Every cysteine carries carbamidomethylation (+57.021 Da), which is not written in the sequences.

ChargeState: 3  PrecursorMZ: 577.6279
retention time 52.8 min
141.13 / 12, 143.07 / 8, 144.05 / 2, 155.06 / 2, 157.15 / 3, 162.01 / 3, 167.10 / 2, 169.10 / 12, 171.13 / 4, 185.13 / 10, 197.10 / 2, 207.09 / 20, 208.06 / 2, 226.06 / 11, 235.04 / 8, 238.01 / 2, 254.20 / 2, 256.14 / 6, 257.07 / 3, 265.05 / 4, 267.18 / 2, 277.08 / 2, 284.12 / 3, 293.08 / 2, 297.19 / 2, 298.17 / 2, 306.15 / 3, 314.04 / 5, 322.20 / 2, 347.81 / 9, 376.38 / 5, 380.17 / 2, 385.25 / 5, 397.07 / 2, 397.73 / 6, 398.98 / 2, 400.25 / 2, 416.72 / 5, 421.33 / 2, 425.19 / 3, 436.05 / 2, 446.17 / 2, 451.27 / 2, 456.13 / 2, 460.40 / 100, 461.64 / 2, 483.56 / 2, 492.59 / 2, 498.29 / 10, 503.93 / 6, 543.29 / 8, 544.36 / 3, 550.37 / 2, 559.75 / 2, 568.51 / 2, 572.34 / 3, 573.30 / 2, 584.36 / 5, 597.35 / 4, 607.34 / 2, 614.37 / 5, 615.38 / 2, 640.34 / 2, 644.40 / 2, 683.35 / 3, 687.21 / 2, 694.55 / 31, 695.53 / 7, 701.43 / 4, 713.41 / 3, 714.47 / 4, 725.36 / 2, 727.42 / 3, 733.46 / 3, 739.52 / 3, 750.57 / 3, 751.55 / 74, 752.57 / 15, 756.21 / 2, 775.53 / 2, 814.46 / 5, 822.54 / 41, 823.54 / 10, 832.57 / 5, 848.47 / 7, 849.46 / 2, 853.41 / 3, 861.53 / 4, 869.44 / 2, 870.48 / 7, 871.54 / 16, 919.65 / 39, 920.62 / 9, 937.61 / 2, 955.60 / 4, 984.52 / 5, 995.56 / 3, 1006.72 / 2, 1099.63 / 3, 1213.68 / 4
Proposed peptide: YAIAVNDLGTEYVHR(+10)
How sure: 99%
Modified residues: a heavy SILAC label on R15; Explained intensity: 13%; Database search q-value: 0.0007; Protein's organism: Homo sapiens; Neutral mass: 1729.862 Da; Residues the ladder does not order: Y1-A2, I3-V5
Annotated peaks: 207.09 -> a2, 871.54 -> y7, 185.13 -> y1, 235.04 -> b2, 584.36 -> y4, 814.46 -> y6, 984.52 -> y8, 614.37 -> b6-H2O, 1213.68 -> y10, 1099.63 -> y9, 713.41 -> y5, 421.33 -> y3, 322.20 -> y2, 167.10 -> y1-H2O

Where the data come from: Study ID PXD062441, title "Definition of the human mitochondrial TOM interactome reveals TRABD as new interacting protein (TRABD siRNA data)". Species sampled: Homo sapiens. Recorded for this sample: strain: HEK293 Flp-In T-REx; material: whole cell lysate; medium: SILAC DMEM high glucose with 10% dialyzed FBS; time: 72 h after siRNA transfection; silac mix: TRABD siRNA versus non-targeting siRNA. The digestion used trypsin. The spectra come from Orbitrap Ascend, and fragmentation was by HCD. MS2 resolution: low (0.5 m/z tolerance).